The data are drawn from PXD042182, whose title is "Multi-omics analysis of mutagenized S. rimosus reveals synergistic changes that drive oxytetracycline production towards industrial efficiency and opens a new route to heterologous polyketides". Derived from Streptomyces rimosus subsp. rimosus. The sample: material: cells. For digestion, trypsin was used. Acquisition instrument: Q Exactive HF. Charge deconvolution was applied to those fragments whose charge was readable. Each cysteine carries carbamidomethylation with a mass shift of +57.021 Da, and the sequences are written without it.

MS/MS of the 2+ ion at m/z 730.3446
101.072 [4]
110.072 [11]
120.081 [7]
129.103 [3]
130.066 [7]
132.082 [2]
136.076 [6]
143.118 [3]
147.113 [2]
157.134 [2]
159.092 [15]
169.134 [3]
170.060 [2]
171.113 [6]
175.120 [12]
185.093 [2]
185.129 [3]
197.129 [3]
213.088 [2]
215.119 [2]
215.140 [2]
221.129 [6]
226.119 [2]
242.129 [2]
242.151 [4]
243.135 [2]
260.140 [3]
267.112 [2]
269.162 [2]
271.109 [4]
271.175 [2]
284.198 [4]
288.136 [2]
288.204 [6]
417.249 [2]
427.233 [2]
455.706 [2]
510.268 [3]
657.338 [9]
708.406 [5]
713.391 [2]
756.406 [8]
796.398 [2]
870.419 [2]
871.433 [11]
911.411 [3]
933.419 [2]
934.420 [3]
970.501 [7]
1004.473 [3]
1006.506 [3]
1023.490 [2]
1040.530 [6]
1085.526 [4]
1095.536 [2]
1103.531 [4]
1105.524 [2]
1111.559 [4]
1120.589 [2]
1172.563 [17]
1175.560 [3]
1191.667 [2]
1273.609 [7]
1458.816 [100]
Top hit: WTSDVDVFATYR - near certain, 99%
PTMs: none
Precursor mass error: -2.3 ppm
Intensity explained: 31%
Observed mass: 1458.675 Da
Stretches of unproven order: A9-Y11
Peak labels:
- 175.120: y1
- 510.268: y4
- 657.338: y5
- 756.406: y6
- 871.433: y7
- 970.501: y8
- 1085.526: y9
- 1172.563: y10
- 1273.609: y11
- 288.136: b2
- 260.140: a2
- 120.081: immonium F
- 136.076: immonium Y
- 159.092: immonium W